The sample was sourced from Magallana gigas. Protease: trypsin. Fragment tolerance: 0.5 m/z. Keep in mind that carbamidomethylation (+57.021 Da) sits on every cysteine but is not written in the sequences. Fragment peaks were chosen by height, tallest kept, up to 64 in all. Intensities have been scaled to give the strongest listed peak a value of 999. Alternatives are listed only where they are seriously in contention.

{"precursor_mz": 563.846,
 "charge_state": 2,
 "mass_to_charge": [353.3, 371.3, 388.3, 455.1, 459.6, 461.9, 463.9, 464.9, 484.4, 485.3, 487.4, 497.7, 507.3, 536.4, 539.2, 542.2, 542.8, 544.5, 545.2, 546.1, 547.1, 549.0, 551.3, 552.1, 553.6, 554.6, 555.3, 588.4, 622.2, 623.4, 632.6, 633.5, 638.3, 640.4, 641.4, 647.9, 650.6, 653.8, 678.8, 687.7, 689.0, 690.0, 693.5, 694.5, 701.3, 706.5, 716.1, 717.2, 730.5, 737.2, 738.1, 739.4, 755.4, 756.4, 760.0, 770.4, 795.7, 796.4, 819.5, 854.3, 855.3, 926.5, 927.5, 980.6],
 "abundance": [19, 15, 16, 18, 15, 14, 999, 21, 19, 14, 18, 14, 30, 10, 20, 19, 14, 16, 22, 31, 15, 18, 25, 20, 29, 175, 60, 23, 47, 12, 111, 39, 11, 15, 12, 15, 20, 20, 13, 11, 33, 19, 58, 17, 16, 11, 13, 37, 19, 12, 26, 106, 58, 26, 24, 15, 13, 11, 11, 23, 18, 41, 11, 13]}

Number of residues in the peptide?
Length: 10 residues.

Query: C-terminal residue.
It is lysine (K).

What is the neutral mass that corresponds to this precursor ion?
It comes to 1125.677 Da, via (m/z − 1.00728) × 2.

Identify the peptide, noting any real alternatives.
LSPQLTVLQK, firm

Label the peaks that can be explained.
| m/z | ion |
|---|---|
| 463.9 | y8++ |
| 507.3 | y9++ |
| 554.6 | p-H2O++ |
| 588.4 | y5 |
| 739.4 | b7 |
| 926.5 | y8 |
| 927.5 | y8 isotope |

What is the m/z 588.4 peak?
m/z 588.4 represents y5, namely the last 5 residues (TVLQK), charge 1+.

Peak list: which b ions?
b7.

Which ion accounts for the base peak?
The ion y8++ accounts for m/z 463.9: the last 8 residues (PQLTVLQK), charge 2+.